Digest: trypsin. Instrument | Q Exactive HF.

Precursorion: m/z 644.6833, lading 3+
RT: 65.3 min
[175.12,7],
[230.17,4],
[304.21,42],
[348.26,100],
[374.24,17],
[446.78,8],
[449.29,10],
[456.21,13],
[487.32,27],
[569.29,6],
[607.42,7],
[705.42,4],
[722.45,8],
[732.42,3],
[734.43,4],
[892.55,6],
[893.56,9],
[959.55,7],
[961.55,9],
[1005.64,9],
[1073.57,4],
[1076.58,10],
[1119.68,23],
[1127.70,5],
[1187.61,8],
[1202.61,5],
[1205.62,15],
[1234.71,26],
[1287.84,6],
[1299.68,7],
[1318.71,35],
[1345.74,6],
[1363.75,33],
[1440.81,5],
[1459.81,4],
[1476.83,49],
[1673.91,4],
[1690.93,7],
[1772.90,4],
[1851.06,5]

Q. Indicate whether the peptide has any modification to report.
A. Yes; a TMTpro tag on the N-terminus, trioxidation on C1 and a TMTpro tag on K10.

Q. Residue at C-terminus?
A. It is arginine (R).

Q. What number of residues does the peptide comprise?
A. 11 residues in total.

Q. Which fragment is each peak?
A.
175.12 y_1
607.42 y_2
304.21 y_2++
722.45 y_3
892.55 y_5
446.78 y_5++
1005.64 y_6
1119.68 y_7
1234.71 y_8
1363.75 y_9
1476.83 y_10
456.21 b_1
569.29 b_2
705.42 y_3-NH3
1345.74 y_9-H2O
1459.81 y_10-NH3

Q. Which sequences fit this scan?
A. [TMTpro]-C[Trioxidation]LEDNLGIDK[TMTpro]R (good)